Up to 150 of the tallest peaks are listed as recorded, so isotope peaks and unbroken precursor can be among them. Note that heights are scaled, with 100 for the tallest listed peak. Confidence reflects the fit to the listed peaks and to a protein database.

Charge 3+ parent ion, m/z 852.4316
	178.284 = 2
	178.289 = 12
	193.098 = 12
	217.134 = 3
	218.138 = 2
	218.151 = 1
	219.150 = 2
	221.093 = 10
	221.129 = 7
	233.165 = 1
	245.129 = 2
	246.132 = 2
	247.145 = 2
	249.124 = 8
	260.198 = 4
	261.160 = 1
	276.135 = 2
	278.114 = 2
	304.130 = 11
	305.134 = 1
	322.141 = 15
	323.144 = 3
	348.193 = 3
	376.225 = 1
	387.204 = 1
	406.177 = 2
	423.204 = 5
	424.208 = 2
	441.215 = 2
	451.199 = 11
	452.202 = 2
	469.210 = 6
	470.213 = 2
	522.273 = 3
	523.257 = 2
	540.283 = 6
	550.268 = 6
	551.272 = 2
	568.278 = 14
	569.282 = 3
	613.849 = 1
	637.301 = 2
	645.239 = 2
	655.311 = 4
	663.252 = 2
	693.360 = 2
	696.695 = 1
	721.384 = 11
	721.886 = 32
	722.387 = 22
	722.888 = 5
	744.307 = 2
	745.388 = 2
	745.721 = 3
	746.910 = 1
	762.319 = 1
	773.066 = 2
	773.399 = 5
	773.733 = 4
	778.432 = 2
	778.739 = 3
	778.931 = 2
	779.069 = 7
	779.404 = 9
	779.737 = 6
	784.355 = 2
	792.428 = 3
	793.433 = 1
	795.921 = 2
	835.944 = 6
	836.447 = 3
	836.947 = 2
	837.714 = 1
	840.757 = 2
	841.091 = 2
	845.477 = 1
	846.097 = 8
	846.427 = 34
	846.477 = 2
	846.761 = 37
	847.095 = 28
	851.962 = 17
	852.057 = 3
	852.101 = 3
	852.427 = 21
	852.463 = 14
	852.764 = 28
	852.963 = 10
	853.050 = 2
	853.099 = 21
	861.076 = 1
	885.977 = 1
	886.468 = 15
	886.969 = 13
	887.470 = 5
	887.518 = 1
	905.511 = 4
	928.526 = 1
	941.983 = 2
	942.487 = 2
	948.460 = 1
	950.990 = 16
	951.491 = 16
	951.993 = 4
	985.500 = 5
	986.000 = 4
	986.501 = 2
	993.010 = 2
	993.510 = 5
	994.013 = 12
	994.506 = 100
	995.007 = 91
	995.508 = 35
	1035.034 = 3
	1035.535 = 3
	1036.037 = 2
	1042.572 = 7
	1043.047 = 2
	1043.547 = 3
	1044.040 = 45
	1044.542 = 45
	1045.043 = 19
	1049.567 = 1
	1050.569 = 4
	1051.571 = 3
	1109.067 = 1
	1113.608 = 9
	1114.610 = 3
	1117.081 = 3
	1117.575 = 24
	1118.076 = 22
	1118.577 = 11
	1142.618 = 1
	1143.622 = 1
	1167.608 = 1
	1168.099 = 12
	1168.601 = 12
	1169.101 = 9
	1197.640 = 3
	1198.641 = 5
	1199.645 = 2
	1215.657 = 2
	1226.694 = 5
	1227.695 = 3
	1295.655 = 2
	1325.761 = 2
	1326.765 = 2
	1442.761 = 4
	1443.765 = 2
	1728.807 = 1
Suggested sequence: GYTFVSETDTEVIAHLVNW[Trp->Kynurenin]ELK
Confidence: probable, 85%
Other candidates: none found
Molecular formula: C116H175N27O38; Theoretical neutral mass: 2554.2591 Da; Intensity explained: 77%; Bonds covered: 16 of 21; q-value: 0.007; Protein match: Glutamine--fructose-6-phosphate aminotransferase [isomerizing] (glmS, Q8XEG2); Position in protein: 116-137; Taxon: Escherichia coli; Observed mass: 2554.273 Da
Interpreted peaks: 994.506 = y17^2 | 995.007 = y17^2 iso1 | 1044.542 = y18^2 iso1 | 1044.040 = y18^2 | 846.761 = parent-18^3 iso1 | 995.508 = y17^2 iso2 | 846.427 = parent-18^3 | 847.095 = parent-18^3 iso2 | 852.764 = parent^3 iso1 | 1117.575 = y19^2 | 1118.076 = y19^2 iso1 | 852.427 = parent^3 | 853.099 = parent^3 iso2 | 1045.043 = y18^2 iso2 | 950.990 = y16^2 | 951.491 = y16^2 iso1 | 322.141 = b3 | 886.468 = y15^2 | 568.278 = b5 | 886.969 = y15^2 iso1 | 193.098 = a2 | 1168.601 = y20^2 iso1 | 1168.099 = y20^2 | 451.199 = b4-18 | 304.130 = b3-18 | 1118.577 = y19^2 iso2 | 221.093 = b2 | 1113.608 = y9 | 779.404 = y20^3 iso1 | 1169.101 = y20^2 iso2 | 249.124 = internal TF | 221.129 = internal TF-28 | 779.069 = y20^3 | 1042.572 = y8 | 835.944 = y14^2 | 779.737 = y20^3 iso2 | 550.268 = b5-18 | 469.210 = b4 | 540.283 = a5 | 1226.694 = y10 | 985.500 = y17-18^2 | 887.470 = y15^2 iso2 | 260.198 = y2 | 986.000 = y17-18^2 iso1 | 951.993 = y16^2 iso2 | 655.311 = b6 | 905.511 = y7 | 1227.695 = y10 iso1 | 1035.535 = y18-18^2 iso1 | 1114.610 = y9 iso1 | 569.282 = b5 iso1 | 745.721 = y19^3 iso1 | 836.447 = y14^2 iso1 | 792.428 = y6 | 348.193 = internal TFV | 323.144 = b3 iso1 | 1035.034 = y18-18^2 | 693.360 = y5 | 941.983 = y16-18^2 | 441.215 = a4 | 1325.761 = y11 | 778.432 = y13^2 | 1326.765 = y11 iso1 | 745.388 = y19^3 | 219.150 = internal FV-28 | 1036.037 = y18-18^2 iso2 | 942.487 = y16-18^2 iso1 | 637.301 = b6-18 | 986.501 = y17-18^2 iso2 | 836.947 = y14^2 iso2 | 784.355 = b7 | 551.272 = b5-18 iso1 | 470.213 = b4 iso1 | 247.145 = internal FV | 452.202 = b4-18 iso1 | 778.931 = y13^2 iso1 | 793.433 = y6 iso1 | 305.134 = b3-18 iso1 | 613.849 = y10^2

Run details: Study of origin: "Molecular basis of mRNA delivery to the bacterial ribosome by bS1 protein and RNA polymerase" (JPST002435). Sample species: Escherichia coli. Sample details: fraction: peptide SEC fraction 8. Peptides were produced with trypsin as the protease. MS instrument: Orbitrap Fusion Lumos | fragmentation: HCD.